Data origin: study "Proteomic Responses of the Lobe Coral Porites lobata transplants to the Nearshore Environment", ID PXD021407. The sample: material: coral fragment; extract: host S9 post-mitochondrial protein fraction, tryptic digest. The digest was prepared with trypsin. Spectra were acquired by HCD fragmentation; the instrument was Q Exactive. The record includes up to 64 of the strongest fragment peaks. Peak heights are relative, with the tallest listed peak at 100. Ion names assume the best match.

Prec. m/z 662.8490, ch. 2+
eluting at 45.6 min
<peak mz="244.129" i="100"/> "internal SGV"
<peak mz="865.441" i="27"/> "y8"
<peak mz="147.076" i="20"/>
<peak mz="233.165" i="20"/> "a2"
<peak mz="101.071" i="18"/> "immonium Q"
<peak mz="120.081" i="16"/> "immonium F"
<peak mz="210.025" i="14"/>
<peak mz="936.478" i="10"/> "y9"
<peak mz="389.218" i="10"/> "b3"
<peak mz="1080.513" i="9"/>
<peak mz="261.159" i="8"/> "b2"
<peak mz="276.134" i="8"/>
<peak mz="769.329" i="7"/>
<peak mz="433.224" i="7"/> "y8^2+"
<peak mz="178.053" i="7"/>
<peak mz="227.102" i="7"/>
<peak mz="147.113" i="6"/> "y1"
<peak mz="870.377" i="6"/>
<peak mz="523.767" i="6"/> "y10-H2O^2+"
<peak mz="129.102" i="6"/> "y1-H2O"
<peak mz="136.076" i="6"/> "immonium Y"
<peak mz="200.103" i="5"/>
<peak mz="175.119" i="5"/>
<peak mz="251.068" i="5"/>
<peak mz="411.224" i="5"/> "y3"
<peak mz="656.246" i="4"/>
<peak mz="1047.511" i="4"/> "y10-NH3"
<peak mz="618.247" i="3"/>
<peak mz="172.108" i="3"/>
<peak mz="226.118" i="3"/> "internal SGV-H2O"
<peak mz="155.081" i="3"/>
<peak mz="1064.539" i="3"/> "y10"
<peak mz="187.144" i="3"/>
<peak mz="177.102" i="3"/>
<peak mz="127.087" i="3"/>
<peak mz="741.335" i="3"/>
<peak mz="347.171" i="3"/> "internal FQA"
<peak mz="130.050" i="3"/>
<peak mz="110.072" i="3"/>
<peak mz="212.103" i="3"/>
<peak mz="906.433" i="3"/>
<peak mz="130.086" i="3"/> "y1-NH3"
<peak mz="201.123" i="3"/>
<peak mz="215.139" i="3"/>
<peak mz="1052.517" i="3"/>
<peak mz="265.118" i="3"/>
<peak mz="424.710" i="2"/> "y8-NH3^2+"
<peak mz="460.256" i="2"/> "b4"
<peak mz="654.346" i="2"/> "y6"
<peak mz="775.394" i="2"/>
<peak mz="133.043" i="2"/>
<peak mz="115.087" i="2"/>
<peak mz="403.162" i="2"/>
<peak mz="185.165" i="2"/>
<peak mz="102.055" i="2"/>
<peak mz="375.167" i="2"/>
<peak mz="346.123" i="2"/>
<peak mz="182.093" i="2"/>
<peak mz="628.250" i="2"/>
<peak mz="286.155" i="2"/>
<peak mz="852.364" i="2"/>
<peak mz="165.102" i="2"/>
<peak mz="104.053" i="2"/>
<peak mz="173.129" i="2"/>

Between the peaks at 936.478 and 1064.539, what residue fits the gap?
Subtraction gives 128.061, which matches the residue mass of glutamine (Q) (128.059).

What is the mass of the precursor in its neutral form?
Applying (m/z − 1.00728) × 2 yields 1323.683 Da.

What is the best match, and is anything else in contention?
LFQAPNSGVTYK
Probability: 0.99